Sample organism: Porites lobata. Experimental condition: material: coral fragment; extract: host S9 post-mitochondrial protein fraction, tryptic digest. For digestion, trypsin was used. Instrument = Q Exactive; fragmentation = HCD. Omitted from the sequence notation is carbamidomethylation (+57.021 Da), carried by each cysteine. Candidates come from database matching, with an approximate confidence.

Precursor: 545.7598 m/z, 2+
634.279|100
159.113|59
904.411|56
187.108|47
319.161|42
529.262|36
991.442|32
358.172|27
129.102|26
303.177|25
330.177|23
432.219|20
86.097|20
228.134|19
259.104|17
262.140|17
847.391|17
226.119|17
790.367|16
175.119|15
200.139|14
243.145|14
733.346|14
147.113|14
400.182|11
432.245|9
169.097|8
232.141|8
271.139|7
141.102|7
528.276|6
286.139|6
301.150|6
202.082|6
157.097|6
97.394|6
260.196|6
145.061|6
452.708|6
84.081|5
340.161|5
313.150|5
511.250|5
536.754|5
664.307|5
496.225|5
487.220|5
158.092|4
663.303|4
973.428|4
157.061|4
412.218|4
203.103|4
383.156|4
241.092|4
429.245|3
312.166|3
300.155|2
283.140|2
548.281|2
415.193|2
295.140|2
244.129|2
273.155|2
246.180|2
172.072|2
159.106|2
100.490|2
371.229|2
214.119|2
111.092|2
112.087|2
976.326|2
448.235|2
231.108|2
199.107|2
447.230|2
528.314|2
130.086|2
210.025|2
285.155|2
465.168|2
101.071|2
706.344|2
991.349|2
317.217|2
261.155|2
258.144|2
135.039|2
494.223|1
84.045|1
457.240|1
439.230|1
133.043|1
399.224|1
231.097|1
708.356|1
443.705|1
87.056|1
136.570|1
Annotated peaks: y1 +R = 175.12 | y2 +G = 232.14 | y3 +A = 303.18 | y4 +E = 432.22 | y6 +SD = 634.28 | y7 +V = 733.35 | y8 +G = 790.37 | y9 +G = 847.39 | y10 +G = 904.41 | y10++ = 452.71 | y11 +S = 991.44 | y11++ = 496.23 | b2 +VS = 187.11 | b3 +G = 244.13 | b4 +G = 301.15 | b5 +G = 358.17 | b6 +V = 457.24 | y1-NH3 = 158.09 | y4-NH3 = 415.19 | y10-H2O++ = 443.71 | y11-H2O = 973.43 | y11-H2O++ = 487.22 | b2-H2O = 169.10 | b3-H2O = 226.12 | b4-H2O = 283.14 | b5-H2O = 340.16 | b6-H2O = 439.23 | a2 = 159.11 | a4 = 273.16 | a5 = 330.18 | a6 = 429.25 | precursor-H2O++ = 536.75 | int(GV-CO) = 129.10 | int(SG) = 145.06 | int(GV) = 157.10 | int(GGG) = 172.07 | int(SGG) = 202.08 | int(GGV) = 214.12 | int(SGGG) = 259.10 | int(GGGV) = 271.14 | Imm-E-H2O = 84.05 | Imm-R-NH3 = 112.09
Plausible peptides: {"VSGGGVSDEAGR": "99%"}
PTMs: none | Molecular formula: C42H71N15O19 | Calculated monoisotopic mass: 1089.5051 Da | Mass error: -0.0 ppm | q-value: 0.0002